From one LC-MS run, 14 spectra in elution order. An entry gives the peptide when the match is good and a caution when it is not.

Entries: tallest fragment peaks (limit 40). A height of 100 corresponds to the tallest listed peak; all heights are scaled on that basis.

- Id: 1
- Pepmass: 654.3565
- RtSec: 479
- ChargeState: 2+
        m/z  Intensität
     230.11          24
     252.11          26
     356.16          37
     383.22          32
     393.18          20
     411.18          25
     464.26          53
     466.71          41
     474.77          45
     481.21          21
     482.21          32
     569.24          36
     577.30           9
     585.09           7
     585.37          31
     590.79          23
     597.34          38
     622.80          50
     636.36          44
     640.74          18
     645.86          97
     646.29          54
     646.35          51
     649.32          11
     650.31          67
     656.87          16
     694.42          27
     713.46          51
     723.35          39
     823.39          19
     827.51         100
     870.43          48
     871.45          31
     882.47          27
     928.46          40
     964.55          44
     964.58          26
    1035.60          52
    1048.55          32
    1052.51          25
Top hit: NSAAHNKPSLIR
Est. probability: 0.99
Competing matches: nothing close
Annotated peaks:
internal-SAA: 230.11
b5+: 481.21
y5+: 585.37
y11++: 597.34
y6+: 713.46
b7+: 723.35
y7+: 827.51
y8+: 964.55
y9+: 1035.60

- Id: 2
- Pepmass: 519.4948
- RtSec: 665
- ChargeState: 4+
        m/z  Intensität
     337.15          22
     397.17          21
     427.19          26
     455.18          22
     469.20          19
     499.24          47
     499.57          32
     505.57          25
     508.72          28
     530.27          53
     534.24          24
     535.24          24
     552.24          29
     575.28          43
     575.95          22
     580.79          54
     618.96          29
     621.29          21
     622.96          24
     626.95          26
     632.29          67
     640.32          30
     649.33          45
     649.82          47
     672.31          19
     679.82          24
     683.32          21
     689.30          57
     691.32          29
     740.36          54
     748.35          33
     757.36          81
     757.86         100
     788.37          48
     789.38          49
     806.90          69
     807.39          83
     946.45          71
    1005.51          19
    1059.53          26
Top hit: YGNQVSEHTLGTVHTHSAH
Est. probability: 0.99
Competing matches: nothing close
Annotated peaks:
internal-SEHT: 455.18
b9++: 508.72
y10++: 530.27
y5-H2O+: 534.24
y5+: 552.24
y11++: 580.79
y17+++: 618.96
y12-H2O++: 640.32
y12++: 649.33
y6+: 689.30
y14-H2O++: 748.35
y14++: 757.36
y14++ isotope: 757.86
y7+: 788.37
y7+ isotope: 789.38
y15++: 806.90
y9+: 946.45
y10+: 1059.53

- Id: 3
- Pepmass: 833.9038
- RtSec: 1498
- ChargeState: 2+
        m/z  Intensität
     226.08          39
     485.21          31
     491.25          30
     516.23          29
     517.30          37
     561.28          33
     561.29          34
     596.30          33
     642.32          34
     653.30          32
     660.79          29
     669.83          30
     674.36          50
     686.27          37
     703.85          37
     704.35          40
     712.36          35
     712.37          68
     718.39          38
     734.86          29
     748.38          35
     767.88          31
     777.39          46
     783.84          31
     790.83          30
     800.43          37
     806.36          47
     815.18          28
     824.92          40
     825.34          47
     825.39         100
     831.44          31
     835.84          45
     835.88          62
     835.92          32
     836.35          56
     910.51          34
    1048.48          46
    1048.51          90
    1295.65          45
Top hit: no peptide assigned

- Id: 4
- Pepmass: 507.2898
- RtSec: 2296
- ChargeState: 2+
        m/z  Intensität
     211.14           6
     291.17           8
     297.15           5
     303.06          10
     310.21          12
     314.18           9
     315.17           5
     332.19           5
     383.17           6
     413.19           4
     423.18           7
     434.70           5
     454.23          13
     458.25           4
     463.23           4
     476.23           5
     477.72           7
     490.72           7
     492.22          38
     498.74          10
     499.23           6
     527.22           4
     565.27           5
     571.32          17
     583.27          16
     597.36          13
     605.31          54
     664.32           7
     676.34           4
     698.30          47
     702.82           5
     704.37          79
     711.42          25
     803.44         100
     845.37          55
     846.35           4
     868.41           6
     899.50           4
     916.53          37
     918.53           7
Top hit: PLVVIC[+57.0215]QGK
Est. probability: 0.99
Competing matches: nothing close
Annotated peaks:
b2+: 211.14
b3+: 310.21
y3-NH3+: 315.17
y3+: 332.19
y4+: 492.22
y5+: 605.31
y6+: 704.37
y7+: 803.44
y8-NH3+: 899.50
y8+: 916.53

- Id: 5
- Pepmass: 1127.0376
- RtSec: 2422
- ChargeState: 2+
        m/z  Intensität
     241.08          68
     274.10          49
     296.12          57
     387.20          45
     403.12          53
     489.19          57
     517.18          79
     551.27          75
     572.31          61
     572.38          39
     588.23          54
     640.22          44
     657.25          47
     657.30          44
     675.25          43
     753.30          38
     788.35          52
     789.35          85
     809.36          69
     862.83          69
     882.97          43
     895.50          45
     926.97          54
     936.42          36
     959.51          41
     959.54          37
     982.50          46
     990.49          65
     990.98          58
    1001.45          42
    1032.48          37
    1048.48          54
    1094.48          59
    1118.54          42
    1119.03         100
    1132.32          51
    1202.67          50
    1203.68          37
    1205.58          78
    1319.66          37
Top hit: SADESGQIFIC[+57.0215]SQEESIKPK
Est. probability: 0.55
Competing matches: nothing close
Annotated peaks:
b3+: 274.10
y5+: 572.38
b7-H2O+: 657.25
b7+: 675.25
b8+: 788.35
y17++: 990.49
b10+: 1048.48
precursor-NH3++: 1118.54
precursor-NH3++ isotope: 1119.03
y10+: 1205.58

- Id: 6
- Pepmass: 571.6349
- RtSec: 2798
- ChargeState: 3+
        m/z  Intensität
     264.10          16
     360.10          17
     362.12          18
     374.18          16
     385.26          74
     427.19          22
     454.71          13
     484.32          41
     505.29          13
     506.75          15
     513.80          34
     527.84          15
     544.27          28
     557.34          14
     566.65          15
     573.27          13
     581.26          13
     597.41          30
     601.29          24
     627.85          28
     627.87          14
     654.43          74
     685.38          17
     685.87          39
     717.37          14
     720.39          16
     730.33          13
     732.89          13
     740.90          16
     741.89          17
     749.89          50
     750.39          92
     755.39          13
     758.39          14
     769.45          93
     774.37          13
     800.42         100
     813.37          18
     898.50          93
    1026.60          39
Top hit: LTEDDIKEDGIVPLR
Est. probability: 0.99
Competing matches: nothing close
Annotated peaks:
internal-EDD: 360.10
y3+: 385.26
y4+: 484.32
y9-NH3++: 505.29
y9++: 513.80
y5+: 597.41
y11++: 627.85
y6+: 654.43
y12++: 685.38
y13-H2O++: 740.90
y13++: 749.89
y7+: 769.45
y14++: 800.42
y8+: 898.50
y9+: 1026.60

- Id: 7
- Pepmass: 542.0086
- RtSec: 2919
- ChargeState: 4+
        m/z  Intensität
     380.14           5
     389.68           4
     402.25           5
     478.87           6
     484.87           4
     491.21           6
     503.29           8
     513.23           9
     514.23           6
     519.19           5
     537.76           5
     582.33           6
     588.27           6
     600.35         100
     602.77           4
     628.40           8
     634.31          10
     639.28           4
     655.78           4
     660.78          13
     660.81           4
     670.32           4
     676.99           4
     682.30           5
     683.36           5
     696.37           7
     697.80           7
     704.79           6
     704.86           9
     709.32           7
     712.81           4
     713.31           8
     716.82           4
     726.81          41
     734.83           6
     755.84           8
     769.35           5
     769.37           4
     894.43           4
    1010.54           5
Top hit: HQLYIDETVNSNIPTNLR and a calcium ion in place of two protons (+37.947 Da), position not fixed by the fragments
Est. probability: 0.40
Competing matches: nothing close
Annotated peaks:
y3+: 402.25
y4+: 503.29
precursor-NH3++++: 537.76
y5-H2O+: 582.33
y5+: 600.35
b11-H2O++: 660.78
b12++: 726.81
y13++: 755.84
y9-H2O+: 1010.54

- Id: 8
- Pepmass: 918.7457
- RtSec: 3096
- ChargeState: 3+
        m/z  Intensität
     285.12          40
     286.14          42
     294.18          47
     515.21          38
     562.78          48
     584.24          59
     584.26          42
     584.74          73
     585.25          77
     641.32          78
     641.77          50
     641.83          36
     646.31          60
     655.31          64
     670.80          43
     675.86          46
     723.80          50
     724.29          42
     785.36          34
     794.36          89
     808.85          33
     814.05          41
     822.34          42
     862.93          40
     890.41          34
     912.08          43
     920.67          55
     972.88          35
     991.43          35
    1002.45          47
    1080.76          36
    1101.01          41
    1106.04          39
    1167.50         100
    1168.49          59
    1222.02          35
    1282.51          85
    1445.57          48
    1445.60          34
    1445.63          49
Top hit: AKPEGALQN[+0.9840]NDGLYDPDC[+57.0215]DESGLFK
Est. probability: 0.15
Competing matches: AKPEGALQNN[+0.9840]DGLYDPDC[+57.0215]DESGLFK, probability 0.15; AKPEGALQNNDGLYDPDC[+57.0215]DESGLFK selected as M+1, probability 0.10
Annotated peaks for the leading candidate:
internal-DGL: 286.14
y2+: 294.18
y10++: 584.26
y11++: 641.77
b13-H2O++: 646.31
b13++: 655.31
b15-H2O++: 785.36
b15++: 794.36
y10+: 1167.50
b23-H2O++: 1222.02
y11+: 1282.51
y12+: 1445.60

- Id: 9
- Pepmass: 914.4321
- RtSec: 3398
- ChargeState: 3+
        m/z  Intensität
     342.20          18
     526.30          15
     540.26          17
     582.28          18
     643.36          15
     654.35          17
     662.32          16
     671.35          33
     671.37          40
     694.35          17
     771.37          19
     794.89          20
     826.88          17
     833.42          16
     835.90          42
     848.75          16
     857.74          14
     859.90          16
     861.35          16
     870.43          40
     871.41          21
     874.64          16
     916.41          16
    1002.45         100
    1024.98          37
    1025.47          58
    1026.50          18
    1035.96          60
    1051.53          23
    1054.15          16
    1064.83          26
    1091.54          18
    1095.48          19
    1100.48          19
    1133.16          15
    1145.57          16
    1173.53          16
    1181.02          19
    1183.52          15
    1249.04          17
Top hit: LLDSLEPPGEPGPSTNIPENDTVDGR + a sodium ion in place of a proton (+21.982 Da) (site open)
Est. probability: 0.40
Competing matches: nothing close
Annotated peaks:
b3+: 342.20
a6+: 643.36
y6+: 662.32
b6+: 671.37
y9+: 1002.45
y20++: 1035.96
y21++: 1100.48
y24-H2O++: 1249.04

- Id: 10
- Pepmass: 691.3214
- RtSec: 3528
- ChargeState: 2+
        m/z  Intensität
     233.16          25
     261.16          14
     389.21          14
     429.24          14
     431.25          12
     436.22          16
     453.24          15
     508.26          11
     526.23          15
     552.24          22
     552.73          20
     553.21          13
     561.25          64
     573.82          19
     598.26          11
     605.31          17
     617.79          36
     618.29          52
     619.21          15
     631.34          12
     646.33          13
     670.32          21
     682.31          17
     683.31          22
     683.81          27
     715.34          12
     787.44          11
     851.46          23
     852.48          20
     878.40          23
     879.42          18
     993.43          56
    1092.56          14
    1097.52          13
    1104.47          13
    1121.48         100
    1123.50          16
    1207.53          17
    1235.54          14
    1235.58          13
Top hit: FLQDYFDGNLK + a sodium ion in place of a proton (+21.982 Da) (site open)
Est. probability: 0.90
Competing matches: nothing close
Annotated peaks:
a2+: 233.16
b2+: 261.16
b3+: 389.21
y4+: 431.25
y9-H2O++: 552.24
y9-NH3++: 552.73
y9++: 561.25
y10++: 617.79
y10++ isotope: 618.29
precursor-H2O++: 682.31
y6+: 715.34
y7+: 878.40
y8+: 993.43
y9-NH3+: 1104.47
y9+: 1121.48
a10+: 1207.53
b10+: 1235.54

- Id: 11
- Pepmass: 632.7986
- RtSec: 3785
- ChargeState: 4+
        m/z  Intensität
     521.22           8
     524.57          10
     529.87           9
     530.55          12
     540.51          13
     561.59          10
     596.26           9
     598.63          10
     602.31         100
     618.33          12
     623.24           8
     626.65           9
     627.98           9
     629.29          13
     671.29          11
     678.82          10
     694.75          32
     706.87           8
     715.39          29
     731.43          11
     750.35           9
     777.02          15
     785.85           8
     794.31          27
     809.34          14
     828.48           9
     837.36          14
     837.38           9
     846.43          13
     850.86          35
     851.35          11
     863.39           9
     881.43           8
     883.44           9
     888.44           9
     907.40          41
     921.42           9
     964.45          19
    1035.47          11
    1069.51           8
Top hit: AKPYEGSILEADC[+57.0215]DILIPAASEK + a calcium ion in place of two protons (+37.947 Da) (site open)
Est. probability: 0.40
Competing matches: nothing close
Annotated peaks:
y6+: 602.31
b6-NH3+: 629.29
y7+: 715.39
b14++: 794.31
y8+: 828.48
b8+: 846.43
b15++: 850.86
b16++: 907.40

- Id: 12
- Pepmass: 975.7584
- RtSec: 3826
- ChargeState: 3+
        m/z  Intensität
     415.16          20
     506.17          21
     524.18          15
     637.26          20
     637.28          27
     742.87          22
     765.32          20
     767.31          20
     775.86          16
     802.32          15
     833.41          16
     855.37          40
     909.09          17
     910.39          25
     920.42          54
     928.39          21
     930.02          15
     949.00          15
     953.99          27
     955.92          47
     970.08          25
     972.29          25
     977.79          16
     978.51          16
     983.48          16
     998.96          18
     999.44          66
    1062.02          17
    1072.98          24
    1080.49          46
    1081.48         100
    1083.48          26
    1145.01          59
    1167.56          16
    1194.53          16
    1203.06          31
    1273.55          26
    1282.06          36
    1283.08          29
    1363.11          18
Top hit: EAYC[+57.0215]LQYSNN[+0.9840]LQEDIYSETSGHFR
Est. probability: 0.40
Competing matches: EAYC[+57.0215]LQYSN[+0.9840]NLQEDIYSETSGHFR, probability 0.35; EAYC[+57.0215]LQYSNNLQ[+0.9840]EDIYSETSGHFR, probability 0.10
Annotated peaks for the leading candidate:
b4-H2O+: 506.17
b4+: 524.18
b5+: 637.26
b6+: 765.32
y8+: 920.42
b7+: 928.39
y16++: 955.92
precursor-NH3+++: 970.08
y17++: 999.44
y9+: 1083.48
y19++: 1145.01
y22++: 1363.11

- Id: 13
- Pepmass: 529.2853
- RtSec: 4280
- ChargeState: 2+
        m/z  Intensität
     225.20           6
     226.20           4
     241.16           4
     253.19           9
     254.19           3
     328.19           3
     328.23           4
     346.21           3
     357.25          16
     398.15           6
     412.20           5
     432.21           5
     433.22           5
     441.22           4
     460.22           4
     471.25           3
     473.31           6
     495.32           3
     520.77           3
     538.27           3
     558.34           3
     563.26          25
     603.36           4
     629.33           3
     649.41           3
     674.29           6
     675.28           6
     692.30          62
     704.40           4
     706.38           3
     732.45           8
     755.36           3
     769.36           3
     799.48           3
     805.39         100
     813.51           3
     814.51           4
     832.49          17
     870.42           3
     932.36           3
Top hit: [+26.0157]-LLIEMEQR
Est. probability: 0.40
Competing matches: nothing close
Annotated peaks:
a2+: 225.20
b2+: 253.19
y3+: 432.21
b4+: 495.32
precursor-NH3++: 520.77
y4+: 563.26
y5-H2O+: 674.29
y5-NH3+: 675.28
y5+: 692.30
y6+: 805.39

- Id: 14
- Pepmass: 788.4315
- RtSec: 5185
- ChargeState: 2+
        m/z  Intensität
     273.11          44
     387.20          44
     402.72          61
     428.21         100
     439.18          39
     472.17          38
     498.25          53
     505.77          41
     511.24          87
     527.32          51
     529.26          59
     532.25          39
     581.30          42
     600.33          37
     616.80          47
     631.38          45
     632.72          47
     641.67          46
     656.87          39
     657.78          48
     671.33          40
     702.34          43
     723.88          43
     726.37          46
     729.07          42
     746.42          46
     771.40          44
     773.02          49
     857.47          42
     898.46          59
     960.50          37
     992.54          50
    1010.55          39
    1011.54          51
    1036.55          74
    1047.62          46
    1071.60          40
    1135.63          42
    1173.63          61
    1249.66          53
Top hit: VAEQTPLSALYLASL
Est. probability: 0.75
Competing matches: nothing close
Annotated peaks:
b4+: 428.21
b5-H2O+: 511.24
b5+: 529.26
b10-H2O+: 992.54
b10+: 1010.55
y10+: 1047.62
b11+: 1173.63

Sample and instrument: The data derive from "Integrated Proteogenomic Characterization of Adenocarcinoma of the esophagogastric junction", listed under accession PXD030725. Derived from Homo sapiens. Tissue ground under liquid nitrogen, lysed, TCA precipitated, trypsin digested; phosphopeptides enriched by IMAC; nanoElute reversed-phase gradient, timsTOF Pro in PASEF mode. The sample: material: esophagogastric junction tissue. The protease here was trypsin.